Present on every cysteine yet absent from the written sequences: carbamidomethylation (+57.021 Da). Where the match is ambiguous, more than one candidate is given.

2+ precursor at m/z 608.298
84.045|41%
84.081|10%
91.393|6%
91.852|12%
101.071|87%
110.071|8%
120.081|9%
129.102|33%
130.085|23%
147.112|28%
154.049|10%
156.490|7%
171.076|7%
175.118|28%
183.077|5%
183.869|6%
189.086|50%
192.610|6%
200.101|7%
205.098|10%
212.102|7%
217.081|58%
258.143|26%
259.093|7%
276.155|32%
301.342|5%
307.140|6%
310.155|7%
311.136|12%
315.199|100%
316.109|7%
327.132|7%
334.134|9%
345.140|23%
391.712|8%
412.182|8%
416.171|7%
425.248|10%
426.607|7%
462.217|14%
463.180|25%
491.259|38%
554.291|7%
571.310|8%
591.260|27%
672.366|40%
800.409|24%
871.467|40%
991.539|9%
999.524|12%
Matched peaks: 84.045: immonium E-H2O, 84.081: immonium K-NH3, 101.071: immonium Q, 129.102: y1-H2O, 130.085: y1-NH3, 147.112: y1, 189.086: a2, 200.101: int. QA, 217.081: b2, 315.199: y3, 327.132: b3-H2O, 345.140: b3, 391.712: y7-H2O^2, 416.171: b4, 425.248: y4-H2O, 491.259: y9-H2O^2, 554.291: y5-NH3, 571.310: y5, 672.366: y6, 871.467: y8, 999.524: y9
Peptide call: SEQAQTQQPAK
Confidence: 99%
Could also be: none in contention
Modifications: none
Monoisotopic mass: 1214.5891 Da
Matched intensity: 65%
Cleavages seen: 7 of 10
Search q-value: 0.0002
Protein's organism: Saccharomyces cerevisiae

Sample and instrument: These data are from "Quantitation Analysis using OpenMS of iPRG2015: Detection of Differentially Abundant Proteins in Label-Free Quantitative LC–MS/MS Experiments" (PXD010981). The material is from Saccharomyces cerevisiae. The proteins underwent trypsin digestion. Instrument: Q Exactive (fragmentation by HCD).